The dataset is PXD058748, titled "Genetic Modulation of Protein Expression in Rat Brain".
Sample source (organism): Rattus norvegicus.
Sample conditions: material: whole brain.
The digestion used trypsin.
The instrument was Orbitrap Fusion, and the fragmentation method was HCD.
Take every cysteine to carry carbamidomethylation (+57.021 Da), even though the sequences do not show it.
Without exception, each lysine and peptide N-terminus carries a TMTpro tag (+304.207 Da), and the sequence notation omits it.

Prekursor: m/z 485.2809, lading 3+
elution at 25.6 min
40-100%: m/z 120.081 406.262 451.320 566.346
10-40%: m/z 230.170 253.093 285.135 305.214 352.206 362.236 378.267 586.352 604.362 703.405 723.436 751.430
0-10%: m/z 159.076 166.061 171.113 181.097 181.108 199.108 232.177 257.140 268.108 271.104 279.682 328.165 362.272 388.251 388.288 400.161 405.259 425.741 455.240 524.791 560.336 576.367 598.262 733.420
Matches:
1. TPTFHDK (very strong, 99%)
Mods: only the fixed ones
Chemical formula: C54[13C]14H106N12[15N]4O18
Theoretical neutral mass: 1452.8222 Da
Mass error: -0.9 ppm
Backbone bonds with an ion: 5 of 6
Protein's organism: Rattus norvegicus
Measured neutral mass: 1452.821 Da
Ion assignments:
451.320,y1
566.346,y2
703.405,y3
352.206,y3^2
425.741,y4^2
524.791,y6^2
406.262,b1
604.362,b3
751.430,b4
586.352,b3-H2O
733.420,b4-H2O
378.267,a1
576.367,a3
723.436,a4
171.113,int PT-CO
181.097,int PT-H2O
199.108,int PT
253.093,int HD
257.140,int FH-CO
285.135,int FH
400.161,int FHD
598.262,int PTFHD
120.081,imm(F)
305.214,tag ion